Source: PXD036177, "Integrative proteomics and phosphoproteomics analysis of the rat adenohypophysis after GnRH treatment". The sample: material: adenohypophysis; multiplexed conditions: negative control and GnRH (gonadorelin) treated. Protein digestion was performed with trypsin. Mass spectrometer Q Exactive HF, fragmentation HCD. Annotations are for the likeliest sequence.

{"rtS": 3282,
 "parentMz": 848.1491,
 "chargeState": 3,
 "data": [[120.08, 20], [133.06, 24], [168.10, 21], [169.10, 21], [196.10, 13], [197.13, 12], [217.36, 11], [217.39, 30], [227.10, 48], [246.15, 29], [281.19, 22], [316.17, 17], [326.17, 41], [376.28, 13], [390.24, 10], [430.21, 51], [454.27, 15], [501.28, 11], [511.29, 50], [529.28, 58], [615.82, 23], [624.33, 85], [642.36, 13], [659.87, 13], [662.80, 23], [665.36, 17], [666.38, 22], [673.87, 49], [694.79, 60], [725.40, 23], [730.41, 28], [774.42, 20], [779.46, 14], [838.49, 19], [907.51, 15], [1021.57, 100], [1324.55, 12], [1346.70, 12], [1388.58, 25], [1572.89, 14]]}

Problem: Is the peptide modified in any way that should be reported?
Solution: Yes, it has a TMT 6/10/11-plex tag on the N-terminus.

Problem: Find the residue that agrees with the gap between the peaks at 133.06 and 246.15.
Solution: The residue mass of leucine or isoleucine (L/I) is 113.08, which matches the gap of 113.09.

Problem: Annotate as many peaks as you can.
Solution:
133.06: y1
246.15: y2
774.42: y7
666.38: b4
779.46: b5
390.24: b5²⁺
907.51: b7
454.27: b7²⁺
1021.57: b8
511.29: b8²⁺
624.33: b10²⁺
673.87: b11²⁺
730.41: b12²⁺
1572.89: b13
615.82: b10-NH3²⁺
665.36: b11-NH3²⁺
169.10: PA internal
197.13: PV internal
227.10: PE internal
316.17: PAF internal
326.17: PEV internal
430.21: PAFN internal
529.28: PAFNV internal
642.36: PAFNVI internal
120.08: F immonium

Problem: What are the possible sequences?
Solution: [TMT6plex]-HIADLAGNPEVILPVPAFNVIN 0.99

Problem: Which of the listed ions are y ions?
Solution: y1, y2 and y7.